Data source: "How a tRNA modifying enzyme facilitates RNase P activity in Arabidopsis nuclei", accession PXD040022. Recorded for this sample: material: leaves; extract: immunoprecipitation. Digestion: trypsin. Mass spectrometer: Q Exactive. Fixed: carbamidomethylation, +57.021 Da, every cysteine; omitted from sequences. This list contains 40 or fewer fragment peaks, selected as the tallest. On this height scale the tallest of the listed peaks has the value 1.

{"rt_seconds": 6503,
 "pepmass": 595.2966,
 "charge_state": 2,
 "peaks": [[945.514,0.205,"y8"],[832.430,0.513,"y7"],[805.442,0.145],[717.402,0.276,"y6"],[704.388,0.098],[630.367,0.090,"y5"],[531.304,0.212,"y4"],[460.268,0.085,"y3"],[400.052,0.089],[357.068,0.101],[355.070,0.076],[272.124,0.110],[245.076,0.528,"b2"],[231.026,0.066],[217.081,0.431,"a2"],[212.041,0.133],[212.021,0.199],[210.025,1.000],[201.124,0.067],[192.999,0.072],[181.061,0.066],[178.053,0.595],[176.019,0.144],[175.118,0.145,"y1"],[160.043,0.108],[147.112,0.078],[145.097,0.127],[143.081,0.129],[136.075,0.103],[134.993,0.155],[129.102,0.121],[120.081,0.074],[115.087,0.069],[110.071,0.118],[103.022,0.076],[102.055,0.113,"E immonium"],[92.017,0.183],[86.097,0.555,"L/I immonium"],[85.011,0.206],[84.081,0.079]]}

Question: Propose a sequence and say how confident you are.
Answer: DEIDSVAWVR [99%]

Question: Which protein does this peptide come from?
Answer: Dynamin-related protein 1E-like (LOC104245072, A0A1U7YAG0, Nicotiana sylvestris), residues 605 to 614 (not unique: other genes encoding it, 1).

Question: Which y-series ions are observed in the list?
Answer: y1, y3, y4, y5, y6, y7 and y8.